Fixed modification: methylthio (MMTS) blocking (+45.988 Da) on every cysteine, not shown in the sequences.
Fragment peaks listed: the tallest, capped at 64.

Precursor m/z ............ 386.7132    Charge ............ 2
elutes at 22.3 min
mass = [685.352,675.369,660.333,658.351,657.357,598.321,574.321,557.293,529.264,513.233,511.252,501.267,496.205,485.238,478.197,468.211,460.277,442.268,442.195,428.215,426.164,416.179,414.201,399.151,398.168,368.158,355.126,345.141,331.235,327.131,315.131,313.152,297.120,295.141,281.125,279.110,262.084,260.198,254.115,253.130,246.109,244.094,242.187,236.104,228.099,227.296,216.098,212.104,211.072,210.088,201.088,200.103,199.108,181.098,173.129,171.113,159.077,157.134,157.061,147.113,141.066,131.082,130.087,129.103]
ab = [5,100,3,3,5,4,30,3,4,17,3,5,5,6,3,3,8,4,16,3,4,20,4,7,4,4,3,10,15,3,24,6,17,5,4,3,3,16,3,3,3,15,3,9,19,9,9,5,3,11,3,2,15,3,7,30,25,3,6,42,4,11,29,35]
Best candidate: PTNEALK - 99%
PTMs: none
Chemical formula: C33H57N9O12
Bonds covered: 6 of 6
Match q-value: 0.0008
What each peak is:
  129.103 y1-H2O+
  130.087 y1-NH3+
  147.113 y1+
  171.113 a2+
  181.098 b2-H2O+
  199.108 b2+
  201.088 internal EA
  216.098 internal TN
  242.187 y2-H2O+
  244.094 internal NE
  260.198 y2+
  295.141 b3-H2O+
  297.120 internal NEA-H2O
  313.152 b3+
  315.131 internal NEA
  327.131 internal TNE-H2O
  331.235 y3+
  345.141 internal TNE
  414.201 a4+
  416.179 internal TNEA
  428.215 internal NEAL
  442.195 b4+
  442.268 y4-H2O+
  460.277 y4+
  485.238 a5+
  496.205 b5-NH3+
  513.233 b5+
  557.293 y5-NH3+
  574.321 y5+
  657.357 y6-H2O+
  675.369 y6+

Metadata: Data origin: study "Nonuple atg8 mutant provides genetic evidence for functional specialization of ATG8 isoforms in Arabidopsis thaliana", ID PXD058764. The sample is from Arabidopsis thaliana. Recorded for this sample: strain: Col-0; material: seedlings, 7-day-old; extract: streptavidin pull-down of biotinylated proteins, on-bead trypsin digest. Proteolytic enzyme: trypsin. Acquisition: HCD on Orbitrap Exploris 480.